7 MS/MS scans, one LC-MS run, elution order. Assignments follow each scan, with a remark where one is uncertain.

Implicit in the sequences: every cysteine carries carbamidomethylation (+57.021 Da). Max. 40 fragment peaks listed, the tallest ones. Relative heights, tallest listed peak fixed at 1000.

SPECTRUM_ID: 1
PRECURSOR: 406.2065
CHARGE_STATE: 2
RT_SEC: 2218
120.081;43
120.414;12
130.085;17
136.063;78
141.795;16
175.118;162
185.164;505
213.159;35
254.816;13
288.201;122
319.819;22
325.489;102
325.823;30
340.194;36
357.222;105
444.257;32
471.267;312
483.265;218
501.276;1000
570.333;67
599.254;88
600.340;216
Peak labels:
y1 175.118
y2 288.201
y5 599.254
b2 213.159
y4-98 444.257
y5-98 501.276
y6-98 600.340
a2 185.164
p-98^2 357.222
Rank 1: LVGSS[Phospho]LR - moderate, 75%; or LVGS[Phospho]SLR - very low, 15%
The site of the modification is ambiguous.

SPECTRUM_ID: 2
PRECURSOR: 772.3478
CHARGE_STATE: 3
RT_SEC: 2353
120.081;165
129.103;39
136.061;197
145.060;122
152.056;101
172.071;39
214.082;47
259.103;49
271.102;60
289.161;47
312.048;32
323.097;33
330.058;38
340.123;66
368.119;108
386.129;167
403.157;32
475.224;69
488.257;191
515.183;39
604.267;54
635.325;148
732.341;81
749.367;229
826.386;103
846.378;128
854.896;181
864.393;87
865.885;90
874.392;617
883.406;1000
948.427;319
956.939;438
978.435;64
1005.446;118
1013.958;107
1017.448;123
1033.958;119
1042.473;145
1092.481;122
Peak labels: no assignments
Rank 1: not identified

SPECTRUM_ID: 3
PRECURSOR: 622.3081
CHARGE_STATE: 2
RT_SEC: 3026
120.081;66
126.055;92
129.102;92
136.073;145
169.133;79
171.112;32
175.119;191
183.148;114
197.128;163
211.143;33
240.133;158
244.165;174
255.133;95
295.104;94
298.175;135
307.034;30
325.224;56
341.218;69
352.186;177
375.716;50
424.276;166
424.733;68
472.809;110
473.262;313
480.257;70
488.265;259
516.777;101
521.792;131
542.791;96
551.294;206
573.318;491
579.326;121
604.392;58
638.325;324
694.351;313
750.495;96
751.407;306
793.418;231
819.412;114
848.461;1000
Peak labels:
y1 175.119
y4 480.257
y5 551.294
y6 638.325
y7 751.407
y8 848.461
y8^2 424.733
b2 295.104
b2-98 197.128
b3-98 298.175
p-98^2 573.318
internal-PI-28 183.148
internal-PI 211.143
imm Y 136.073
Rank 1: T[Phospho]LTPISAAYAR - high, 95%

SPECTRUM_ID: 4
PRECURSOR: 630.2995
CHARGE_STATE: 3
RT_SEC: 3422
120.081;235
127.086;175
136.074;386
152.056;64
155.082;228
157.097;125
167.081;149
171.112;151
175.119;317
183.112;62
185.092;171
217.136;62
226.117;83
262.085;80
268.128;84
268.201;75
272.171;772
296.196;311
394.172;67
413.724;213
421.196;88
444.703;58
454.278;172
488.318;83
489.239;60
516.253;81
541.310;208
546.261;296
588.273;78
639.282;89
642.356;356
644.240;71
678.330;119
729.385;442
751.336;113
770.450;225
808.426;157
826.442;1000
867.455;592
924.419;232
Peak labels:
y1 175.119
y2 272.171
y5 639.282
y8 924.419
b2 155.082
b3 226.117
b6 588.273
b7 751.336
y4-98 454.278
y5-98 541.310
y6-98 642.356
y7-98 729.385
y8-98 826.442
y8-98^2 413.724
y16-98^2 867.455
a2 127.086
internal-PS-28 157.097
internal-PS-18 167.081
internal-PS 185.092
imm F 120.081
imm Y 136.074
Rank 1: GPASQFYITPSTSLS[Phospho]PR - very high, 98%

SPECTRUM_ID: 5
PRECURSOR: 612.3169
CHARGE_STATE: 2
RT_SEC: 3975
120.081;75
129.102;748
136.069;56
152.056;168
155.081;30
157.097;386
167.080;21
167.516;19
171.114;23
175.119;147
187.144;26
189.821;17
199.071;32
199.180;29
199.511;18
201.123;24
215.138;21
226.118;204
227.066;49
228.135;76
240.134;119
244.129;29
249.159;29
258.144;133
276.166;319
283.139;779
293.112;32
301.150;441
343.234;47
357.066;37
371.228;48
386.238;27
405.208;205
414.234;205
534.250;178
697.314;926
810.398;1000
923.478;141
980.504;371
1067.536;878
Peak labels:
y1 175.119
y2 276.166
y3 405.208
b2 258.144
b2-18 240.134
Rank 1: KEYIDGLETR - low, 50%

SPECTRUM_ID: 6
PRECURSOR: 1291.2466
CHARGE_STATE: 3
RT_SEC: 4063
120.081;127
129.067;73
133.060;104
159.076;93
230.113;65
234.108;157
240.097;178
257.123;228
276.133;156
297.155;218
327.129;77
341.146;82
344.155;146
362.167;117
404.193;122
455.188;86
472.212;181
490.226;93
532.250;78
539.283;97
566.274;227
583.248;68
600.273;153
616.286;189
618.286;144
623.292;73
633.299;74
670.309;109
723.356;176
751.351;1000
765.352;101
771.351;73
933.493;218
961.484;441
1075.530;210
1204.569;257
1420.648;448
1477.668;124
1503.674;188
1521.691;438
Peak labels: no assignments
Rank 1: no reliable match

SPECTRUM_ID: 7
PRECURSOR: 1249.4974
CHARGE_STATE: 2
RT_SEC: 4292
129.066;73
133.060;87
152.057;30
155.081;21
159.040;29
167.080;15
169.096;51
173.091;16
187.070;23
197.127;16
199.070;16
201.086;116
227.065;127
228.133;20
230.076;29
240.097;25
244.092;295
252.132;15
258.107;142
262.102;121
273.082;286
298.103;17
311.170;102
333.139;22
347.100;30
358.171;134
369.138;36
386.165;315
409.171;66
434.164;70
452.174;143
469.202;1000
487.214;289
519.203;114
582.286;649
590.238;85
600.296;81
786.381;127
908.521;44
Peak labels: no assignments
Rank 1: unknown

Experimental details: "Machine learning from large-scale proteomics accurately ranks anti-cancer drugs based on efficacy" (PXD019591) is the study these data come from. This one is from Homo sapiens. The proteins were cleaved with trypsin. Instrument = Q Exactive Plus.